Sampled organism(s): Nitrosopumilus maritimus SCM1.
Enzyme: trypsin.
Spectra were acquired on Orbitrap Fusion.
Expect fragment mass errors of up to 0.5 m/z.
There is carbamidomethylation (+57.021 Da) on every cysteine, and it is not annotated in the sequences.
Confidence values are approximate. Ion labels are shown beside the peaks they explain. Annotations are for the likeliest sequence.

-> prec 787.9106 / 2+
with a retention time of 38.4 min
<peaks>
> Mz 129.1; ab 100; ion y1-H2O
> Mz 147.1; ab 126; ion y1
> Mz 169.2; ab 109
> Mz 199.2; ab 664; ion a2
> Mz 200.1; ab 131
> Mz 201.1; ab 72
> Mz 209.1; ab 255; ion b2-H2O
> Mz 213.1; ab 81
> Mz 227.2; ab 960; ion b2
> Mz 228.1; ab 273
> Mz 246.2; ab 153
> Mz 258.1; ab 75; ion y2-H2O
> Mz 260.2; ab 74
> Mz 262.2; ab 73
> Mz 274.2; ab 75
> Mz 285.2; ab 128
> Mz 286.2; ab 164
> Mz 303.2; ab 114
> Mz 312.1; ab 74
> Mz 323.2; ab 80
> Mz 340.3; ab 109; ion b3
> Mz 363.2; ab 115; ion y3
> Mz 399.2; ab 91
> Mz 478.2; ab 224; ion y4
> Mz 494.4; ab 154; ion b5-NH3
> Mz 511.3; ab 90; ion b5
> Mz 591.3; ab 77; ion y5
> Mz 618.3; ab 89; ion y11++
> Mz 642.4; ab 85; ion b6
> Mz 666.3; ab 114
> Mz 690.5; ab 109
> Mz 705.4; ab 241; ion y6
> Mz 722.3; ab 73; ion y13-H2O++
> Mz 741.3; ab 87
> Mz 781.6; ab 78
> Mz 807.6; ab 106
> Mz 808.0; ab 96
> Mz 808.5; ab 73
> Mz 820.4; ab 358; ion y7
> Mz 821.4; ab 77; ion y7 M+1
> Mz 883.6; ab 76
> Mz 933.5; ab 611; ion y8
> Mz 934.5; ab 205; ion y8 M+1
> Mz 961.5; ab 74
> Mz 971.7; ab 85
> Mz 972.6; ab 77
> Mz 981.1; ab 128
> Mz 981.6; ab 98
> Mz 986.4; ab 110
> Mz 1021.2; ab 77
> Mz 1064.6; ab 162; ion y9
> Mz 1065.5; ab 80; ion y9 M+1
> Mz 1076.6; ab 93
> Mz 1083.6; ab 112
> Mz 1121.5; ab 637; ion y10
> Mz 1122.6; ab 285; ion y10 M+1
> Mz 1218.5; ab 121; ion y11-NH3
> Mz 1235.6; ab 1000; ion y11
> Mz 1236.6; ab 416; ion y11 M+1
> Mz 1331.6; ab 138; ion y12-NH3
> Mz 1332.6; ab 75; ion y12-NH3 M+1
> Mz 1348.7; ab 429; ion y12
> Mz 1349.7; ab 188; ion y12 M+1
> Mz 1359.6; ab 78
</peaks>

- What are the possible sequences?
  LLINGMLDNIDSEK - 0.99

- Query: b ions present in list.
  b2, b3, b5 and b6.